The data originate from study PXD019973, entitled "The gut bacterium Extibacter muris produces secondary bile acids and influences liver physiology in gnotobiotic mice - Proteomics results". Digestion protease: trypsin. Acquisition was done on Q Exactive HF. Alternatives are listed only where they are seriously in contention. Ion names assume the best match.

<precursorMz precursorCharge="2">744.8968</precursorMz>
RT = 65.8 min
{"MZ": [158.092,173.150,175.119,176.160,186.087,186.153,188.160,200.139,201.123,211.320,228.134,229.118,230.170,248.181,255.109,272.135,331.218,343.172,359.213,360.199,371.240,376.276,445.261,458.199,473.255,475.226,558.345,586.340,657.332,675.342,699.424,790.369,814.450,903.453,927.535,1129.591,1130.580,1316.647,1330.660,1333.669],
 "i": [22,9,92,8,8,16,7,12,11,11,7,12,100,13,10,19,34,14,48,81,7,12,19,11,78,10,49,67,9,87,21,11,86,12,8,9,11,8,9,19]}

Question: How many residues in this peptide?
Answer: 11 amino acid residues.

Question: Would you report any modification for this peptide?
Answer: Yes; a TMT 6/10/11-plex tag on the N-terminus and deamidation on N8.

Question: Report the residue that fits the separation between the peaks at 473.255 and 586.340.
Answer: Measured gap 113.085 versus residue mass 113.084: a match to leucine or isoleucine (L/I).

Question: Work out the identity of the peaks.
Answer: y1 175.119, y3 360.199, y4 475.226, y6 675.342, y7 790.369, y8 903.453, y10 1130.580, b1 359.213, b2 473.255, b3 586.340, b4 699.424, b5 814.450, b6 927.535, b8 1129.591, y1-17 158.092, y2-17 272.135, y3-17 343.172, y4-17 458.199, y6-18 657.332, a1 331.218, a2 445.261, a3 558.345, int. AN 186.087, int. NI-28 200.139, int. LS 201.123, int. NI 228.134, int. ID 229.118, tag ion 230.170

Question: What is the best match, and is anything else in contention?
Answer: [TMT6plex]-ENIIDLSN[Deamidated]ANR
Conf.: 99%

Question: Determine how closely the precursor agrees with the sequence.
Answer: By calculation the m/z is 744.8964, which means an error of +0.5 ppm.

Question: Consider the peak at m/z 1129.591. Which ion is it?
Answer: Ion: b8. m/z: 1129.591. Corresponds to the first 8 residues (ENIIDLSN), charge 1+.

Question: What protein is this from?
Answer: Major urinary protein 11 (Mup11, P04938), residues 165 to 175; number of other genes with the same peptide: 13.

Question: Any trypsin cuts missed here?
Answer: No, none.